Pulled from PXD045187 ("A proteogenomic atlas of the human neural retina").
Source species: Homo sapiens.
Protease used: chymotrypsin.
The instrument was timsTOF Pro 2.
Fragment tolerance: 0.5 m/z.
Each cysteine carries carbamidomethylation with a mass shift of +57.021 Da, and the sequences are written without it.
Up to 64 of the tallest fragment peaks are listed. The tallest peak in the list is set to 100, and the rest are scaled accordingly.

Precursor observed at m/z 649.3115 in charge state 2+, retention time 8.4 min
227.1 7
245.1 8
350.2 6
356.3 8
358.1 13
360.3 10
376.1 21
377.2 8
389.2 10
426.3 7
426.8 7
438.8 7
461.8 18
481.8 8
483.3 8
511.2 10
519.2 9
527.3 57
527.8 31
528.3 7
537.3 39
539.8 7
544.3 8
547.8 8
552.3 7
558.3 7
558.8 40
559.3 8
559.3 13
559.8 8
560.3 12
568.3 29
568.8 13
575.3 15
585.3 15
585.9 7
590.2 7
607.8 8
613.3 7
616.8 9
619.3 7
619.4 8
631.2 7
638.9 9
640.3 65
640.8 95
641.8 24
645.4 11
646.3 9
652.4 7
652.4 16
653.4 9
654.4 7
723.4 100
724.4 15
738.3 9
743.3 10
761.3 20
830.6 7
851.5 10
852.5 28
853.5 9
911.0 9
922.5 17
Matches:
#1 EDMAKADKARY, 0.99
Calculated monoisotopic mass: 1296.6132 Da | Mass error: -3.7 ppm | Intensity explained: 48% | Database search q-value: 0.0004 | Species: Homo sapiens | Observed mass: 1296.608 Da
Annotation: b(2)-H2O 227.1, b(2) 245.1, b(3)-H2O 358.1, b(3) 376.1, y(7)^2+ 426.3, y(8)^2+ 461.8, y(4)-H2O 519.2, y(9)^2+ 527.3, y(4) 537.3, b(5)-NH3 558.3, b(10)^2+ 558.8, b(5) 575.3, parent-H2O^2+ 640.3, y(5) 652.4, y(6) 723.4, y(6) isotope 724.4, b(7)-H2O 743.3, b(7) 761.3, y(7) 851.5, y(8) 922.5